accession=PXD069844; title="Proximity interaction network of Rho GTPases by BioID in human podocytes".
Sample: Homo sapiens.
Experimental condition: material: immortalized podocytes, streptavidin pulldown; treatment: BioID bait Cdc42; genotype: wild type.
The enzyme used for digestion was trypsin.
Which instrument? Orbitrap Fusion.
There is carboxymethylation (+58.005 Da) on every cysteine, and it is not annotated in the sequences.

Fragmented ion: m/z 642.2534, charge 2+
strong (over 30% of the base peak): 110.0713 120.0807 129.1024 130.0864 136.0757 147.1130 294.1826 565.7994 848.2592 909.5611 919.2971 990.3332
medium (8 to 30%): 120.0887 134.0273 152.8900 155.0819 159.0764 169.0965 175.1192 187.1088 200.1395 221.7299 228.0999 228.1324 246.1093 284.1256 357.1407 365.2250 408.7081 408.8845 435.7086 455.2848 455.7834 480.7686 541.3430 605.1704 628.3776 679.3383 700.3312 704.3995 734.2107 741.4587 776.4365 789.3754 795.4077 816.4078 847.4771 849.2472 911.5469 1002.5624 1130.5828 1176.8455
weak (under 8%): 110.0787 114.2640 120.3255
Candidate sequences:
1. [Formyl]-YCDHENAAFK (90%)
Modifications: formylation on the N-terminus; Calculated mass: 1282.4925 Da; Precursor mass error: -0.2 ppm; Explained intensity: 51%; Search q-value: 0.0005; Measured neutral mass: 1282.492 Da
Annotated peaks:
147.1130,y1
294.1826,y2
365.2250,y3
679.3383,y6
816.4078,y7
408.7081,y7++
605.1704,b4
734.2107,b5
848.2592,b6
919.2971,b7
990.3332,b8
129.1024,y1-H2O
130.0864,y1-NH3
110.0713,imm(H)
120.0807,imm(F)
136.0757,imm(Y)